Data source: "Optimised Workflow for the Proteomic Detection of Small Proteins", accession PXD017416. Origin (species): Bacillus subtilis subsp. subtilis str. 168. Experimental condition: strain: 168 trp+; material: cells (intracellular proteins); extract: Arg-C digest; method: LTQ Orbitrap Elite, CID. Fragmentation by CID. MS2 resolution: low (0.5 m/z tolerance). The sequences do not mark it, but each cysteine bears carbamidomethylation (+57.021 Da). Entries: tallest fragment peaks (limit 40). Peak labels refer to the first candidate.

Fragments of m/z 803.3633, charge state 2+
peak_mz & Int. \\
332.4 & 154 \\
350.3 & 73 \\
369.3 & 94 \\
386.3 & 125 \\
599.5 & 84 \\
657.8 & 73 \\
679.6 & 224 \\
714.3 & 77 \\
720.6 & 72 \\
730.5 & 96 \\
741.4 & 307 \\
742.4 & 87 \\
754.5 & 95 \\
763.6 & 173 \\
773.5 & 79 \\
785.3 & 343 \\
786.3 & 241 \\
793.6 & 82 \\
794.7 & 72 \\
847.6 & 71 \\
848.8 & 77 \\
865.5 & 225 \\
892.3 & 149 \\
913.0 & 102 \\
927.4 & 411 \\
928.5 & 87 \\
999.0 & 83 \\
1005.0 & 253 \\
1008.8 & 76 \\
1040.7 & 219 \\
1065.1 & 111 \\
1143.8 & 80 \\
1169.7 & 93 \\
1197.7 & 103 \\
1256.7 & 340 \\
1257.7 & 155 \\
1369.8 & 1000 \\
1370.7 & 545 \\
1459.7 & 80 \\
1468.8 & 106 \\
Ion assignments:
* 741.4 = y_6
* 927.4 = y_7 +W
* 1040.7 = y_8 +L
* 1169.7 = y_9 +E
* 1256.7 = y_10 +S
* 1369.8 = y_11 +I
* 1468.8 = y_12 +V
* 350.3 = b_3 +HVI
* 679.6 = b_6 +SEL
* 865.5 = b_7 +W
* 1197.7 = b_10 +GCD
* 599.5 = b_10^2+
* 1459.7 = b_12 +FD
* 730.5 = b_12^2+
* 332.4 = b_3-H2O
* 847.6 = b_7-H2O
* 742.4 = y_6 M+1
* 928.5 = y_7 M+1
* 1257.7 = y_10 M+1
* 1370.7 = y_11 M+1
Plausible peptides:
  HVISELWGCDFDK - 99%
Monoisotopic mass: 1604.7293 Da
Precursor mass error: -10.8 ppm
Protein: S-adenosylmethionine decarboxylase proenzyme (speH, O34426)
Position in protein: 7-19
Precursor neutral mass: 1604.712 Da